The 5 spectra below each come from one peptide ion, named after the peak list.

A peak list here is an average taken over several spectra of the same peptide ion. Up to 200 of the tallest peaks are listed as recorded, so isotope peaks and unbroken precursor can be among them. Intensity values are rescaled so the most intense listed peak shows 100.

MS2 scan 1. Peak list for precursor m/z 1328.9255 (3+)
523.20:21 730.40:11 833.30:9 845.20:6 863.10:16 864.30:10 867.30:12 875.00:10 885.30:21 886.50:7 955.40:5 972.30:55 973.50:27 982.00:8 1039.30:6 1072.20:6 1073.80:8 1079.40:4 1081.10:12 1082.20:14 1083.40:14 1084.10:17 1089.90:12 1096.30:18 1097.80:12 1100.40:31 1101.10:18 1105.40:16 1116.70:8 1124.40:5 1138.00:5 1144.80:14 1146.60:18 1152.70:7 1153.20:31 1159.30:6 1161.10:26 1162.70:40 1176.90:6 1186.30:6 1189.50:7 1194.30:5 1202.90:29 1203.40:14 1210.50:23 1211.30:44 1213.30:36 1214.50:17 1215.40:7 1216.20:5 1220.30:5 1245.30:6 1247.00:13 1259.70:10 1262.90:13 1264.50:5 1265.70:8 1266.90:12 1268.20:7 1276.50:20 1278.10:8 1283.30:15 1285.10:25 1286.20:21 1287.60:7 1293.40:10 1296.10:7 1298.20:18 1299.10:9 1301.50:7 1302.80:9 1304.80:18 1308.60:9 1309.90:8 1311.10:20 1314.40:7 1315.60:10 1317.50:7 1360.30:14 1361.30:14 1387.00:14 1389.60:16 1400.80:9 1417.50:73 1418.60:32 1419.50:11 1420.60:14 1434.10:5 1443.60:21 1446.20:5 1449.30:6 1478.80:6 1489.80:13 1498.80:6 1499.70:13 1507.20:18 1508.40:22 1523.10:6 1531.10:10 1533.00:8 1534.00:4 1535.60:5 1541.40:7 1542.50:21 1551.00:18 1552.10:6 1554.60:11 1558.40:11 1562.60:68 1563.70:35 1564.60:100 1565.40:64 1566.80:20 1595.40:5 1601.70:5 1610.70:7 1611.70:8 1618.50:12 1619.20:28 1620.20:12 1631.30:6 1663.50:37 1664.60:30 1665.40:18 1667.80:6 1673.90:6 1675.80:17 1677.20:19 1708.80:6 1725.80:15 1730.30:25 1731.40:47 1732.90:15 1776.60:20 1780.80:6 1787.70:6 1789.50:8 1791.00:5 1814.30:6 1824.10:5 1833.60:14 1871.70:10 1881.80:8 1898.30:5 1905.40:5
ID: MDC(cam)EVNNGSSLRDEC(cam)ITNLLVFGFLQSC(cam)SDNSFR
How sure: 0.99
Marked peaks: 523.20 is y4+, 885.30 is y7+, 972.30 is y8+, 1100.40 is y9+, 1213.30 is y10+, 1417.50 is y12+, 1564.60 is y13+, 1663.50 is y14+, 1389.60 is y23++, 1446.20 is y24++, 1489.80 is y25++, 1619.20 is y28++, 1675.80 is y29++, 1105.40 is b19++, 1211.30 is b21++, 1387.00 is b24++, 1443.60 is b25++, 1507.20 is b26++, 1731.40 is b30++, 867.30 is y7-H2O+, 845.20 is b7-H2O+, 1434.10 is b25-H2O++, 1214.50 is y10+ 13C, 1418.60 is y12+ 13C, 1565.40 is y13+ 13C, 1664.60 is y14+ 13C

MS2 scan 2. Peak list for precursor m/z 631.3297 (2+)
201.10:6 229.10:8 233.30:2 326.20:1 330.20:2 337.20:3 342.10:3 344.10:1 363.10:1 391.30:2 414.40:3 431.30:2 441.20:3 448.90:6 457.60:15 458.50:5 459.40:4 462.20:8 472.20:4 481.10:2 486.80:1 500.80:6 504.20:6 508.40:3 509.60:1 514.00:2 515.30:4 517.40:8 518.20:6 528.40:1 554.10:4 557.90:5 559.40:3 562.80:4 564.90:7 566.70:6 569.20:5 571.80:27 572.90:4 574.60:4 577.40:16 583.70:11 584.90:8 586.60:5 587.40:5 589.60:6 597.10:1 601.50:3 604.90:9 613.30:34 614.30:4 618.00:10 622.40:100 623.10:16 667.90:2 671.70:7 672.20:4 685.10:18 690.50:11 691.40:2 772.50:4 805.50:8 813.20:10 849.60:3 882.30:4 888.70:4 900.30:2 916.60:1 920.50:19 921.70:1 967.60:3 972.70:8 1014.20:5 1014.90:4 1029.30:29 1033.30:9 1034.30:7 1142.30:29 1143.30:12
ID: DLLDDLKSELT
How sure: 0.99
Marked peaks: 577.40 is y5+, 690.50 is y6+, 920.50 is y8+, 1033.30 is y9+, 517.40 is y9++, 229.10 is b2+, 342.10 is b3+, 685.10 is b6+, 813.20 is b7+, 900.30 is b8+, 1029.30 is b9+, 1142.30 is b10+, 571.80 is b10++, 672.20 is y6-H2O+, 554.10 is b5-H2O+, 882.30 is b8-H2O+, 201.10 is a2+, 622.40 is p-H2O++, 623.10 is p-NH3++, 691.40 is y6+ 13C, 1034.30 is y9+ 13C, 1143.30 is b10+ 13C

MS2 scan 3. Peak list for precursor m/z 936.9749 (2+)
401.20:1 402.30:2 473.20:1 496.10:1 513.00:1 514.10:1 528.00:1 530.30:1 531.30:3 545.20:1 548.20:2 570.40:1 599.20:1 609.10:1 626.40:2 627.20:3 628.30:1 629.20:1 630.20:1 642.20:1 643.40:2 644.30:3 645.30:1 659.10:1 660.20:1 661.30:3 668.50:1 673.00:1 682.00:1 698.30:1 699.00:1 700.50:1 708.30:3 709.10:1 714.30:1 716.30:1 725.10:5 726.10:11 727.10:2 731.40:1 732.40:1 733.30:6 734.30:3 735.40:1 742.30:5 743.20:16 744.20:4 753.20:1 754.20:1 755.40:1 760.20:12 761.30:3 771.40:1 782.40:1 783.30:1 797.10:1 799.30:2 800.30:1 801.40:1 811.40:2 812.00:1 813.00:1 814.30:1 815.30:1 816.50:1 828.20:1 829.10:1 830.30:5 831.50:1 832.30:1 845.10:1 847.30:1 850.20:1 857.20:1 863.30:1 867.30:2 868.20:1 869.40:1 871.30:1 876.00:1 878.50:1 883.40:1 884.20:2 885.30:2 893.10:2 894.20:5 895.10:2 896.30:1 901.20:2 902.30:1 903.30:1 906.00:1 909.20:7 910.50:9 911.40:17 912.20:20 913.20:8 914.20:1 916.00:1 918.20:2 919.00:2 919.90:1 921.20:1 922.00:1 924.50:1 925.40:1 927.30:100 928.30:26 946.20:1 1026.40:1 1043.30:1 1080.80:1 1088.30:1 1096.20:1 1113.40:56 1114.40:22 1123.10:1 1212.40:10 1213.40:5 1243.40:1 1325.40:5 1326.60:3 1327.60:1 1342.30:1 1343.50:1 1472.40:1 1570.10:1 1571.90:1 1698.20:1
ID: TNANFLVWPPCVEVQR
How sure: 0.99
Marked peaks: 733.30 is y6+, 830.30 is y7+, 927.30 is y8+, 1113.40 is y9+, 1212.40 is y10+, 661.30 is b6+, 760.20 is b7+, 909.20 is y8-H2O+, 644.30 is b6-NH3+, 742.30 is b7-H2O+, 743.20 is b7-NH3+, 1325.40 is b12-NH3+, 645.30 is b6-NH3+ 13C, 734.30 is y6+ 13C, 744.20 is b7-NH3+ 13C, 761.30 is b7+ 13C, 1114.40 is y9+ 13C, 1213.40 is y10+ 13C, 1326.60 is b12-NH3+ 13C

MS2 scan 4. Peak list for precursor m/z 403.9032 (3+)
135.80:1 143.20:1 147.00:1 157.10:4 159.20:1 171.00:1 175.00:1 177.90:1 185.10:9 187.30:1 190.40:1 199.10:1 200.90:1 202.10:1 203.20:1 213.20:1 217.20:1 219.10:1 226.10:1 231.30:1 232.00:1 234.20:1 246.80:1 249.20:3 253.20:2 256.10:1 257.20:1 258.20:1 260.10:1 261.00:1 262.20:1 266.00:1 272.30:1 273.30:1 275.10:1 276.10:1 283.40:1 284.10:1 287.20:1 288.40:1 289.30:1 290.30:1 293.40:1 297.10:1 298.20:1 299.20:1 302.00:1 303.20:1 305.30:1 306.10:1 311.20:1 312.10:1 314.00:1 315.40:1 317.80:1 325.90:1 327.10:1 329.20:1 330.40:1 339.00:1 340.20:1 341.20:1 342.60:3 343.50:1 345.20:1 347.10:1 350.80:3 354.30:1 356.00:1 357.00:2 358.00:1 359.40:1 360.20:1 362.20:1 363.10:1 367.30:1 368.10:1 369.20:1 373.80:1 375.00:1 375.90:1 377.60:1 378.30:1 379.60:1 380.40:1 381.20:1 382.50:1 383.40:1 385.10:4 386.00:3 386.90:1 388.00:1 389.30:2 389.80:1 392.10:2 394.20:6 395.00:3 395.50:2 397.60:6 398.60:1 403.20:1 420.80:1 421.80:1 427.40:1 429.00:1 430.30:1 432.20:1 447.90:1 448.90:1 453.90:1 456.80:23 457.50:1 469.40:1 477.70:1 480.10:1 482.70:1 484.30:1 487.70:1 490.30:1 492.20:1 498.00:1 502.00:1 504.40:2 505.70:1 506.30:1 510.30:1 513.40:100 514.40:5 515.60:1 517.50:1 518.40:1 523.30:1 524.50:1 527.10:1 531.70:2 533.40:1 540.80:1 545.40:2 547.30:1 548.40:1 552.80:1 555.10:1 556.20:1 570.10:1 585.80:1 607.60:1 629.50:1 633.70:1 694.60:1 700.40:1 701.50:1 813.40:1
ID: ALIVLAHSERT
How sure: 0.99
Marked peaks: 456.80 is y8++, 513.40 is y9++, 185.10 is b2+, 504.40 is y9-H2O++, 394.20 is b8-H2O++, 157.10 is a2+

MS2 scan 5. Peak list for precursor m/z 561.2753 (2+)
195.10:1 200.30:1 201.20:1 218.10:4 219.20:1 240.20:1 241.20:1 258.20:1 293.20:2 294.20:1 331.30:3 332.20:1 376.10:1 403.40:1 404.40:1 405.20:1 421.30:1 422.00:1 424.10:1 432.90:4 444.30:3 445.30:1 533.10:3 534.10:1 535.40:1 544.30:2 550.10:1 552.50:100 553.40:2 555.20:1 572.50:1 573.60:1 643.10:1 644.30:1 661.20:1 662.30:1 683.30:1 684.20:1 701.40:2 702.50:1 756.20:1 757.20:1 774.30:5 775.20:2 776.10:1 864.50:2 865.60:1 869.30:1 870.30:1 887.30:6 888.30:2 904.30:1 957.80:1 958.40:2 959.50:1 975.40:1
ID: DGTGSDDKKAK
How sure: 0.90
Marked peaks: 218.10 is y2+, 331.30 is b4+, 533.10 is b6+, 774.30 is y7-NH3+, 887.30 is b9-NH3+, 958.40 is b10-NH3+, 552.50 is p-H2O++, 534.10 is b6+ 13C, 775.20 is y7-NH3+ 13C, 888.30 is b9-NH3+ 13C, 959.50 is b10-NH3+ 13C

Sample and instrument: The sample material stems from Homo sapiens. Ions fragmented via CID. Low-resolution MS/MS; allow 0.5 m/z on fragment masses.